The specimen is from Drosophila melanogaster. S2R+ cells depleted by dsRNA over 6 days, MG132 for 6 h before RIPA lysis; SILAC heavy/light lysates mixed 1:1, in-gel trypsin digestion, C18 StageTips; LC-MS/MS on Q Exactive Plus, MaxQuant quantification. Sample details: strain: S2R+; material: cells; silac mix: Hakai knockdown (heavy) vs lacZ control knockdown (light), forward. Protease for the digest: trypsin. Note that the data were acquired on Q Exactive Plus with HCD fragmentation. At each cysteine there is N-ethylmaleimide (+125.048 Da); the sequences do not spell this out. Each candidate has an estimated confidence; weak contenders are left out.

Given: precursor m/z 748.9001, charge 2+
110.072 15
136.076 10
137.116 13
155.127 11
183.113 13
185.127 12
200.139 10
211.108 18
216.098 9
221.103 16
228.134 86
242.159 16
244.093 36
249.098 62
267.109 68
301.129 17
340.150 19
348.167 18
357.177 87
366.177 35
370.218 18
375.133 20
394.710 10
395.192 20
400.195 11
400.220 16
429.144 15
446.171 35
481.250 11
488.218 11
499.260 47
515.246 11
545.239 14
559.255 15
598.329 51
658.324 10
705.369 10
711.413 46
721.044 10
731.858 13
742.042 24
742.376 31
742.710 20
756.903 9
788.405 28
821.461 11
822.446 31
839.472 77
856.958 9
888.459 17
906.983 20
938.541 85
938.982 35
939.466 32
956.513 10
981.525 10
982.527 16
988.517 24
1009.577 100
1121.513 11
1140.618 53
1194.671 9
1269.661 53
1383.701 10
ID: INEMAVQIVEQSK[+8.0142] (0.99)
Modified residues: a heavy SILAC label on K13 | Theoretical neutral mass: 1495.7796 Da | Cleavages seen: 12 of 12 | From protein: T-complex protein 1 subunit eta (CCT7, Q9VHL2) | Protein's organism: Drosophila melanogaster | Observed mass: 1495.786 Da
What each peak is: 155.13 is y1, 242.16 is y2, 370.22 is y3, 499.26 is y4, 598.33 is y5, 711.41 is y6, 839.47 is y7, 938.54 is y8, 1009.58 is y9, 1140.62 is y10, 1269.66 is y11, 1383.70 is y12, 228.13 is b2, 357.18 is b3, 488.22 is b4, 559.26 is b5, 658.32 is b6, 137.12 is y1-H2O, 481.25 is y4-H2O, 821.46 is y7-H2O, 822.45 is y7-NH3, 211.11 is b2-NH3, 340.15 is b3-NH3, 200.14 is a2, 216.10 is int QS, 244.09 is int NE, 375.13 is int NEM, 446.17 is int NEMA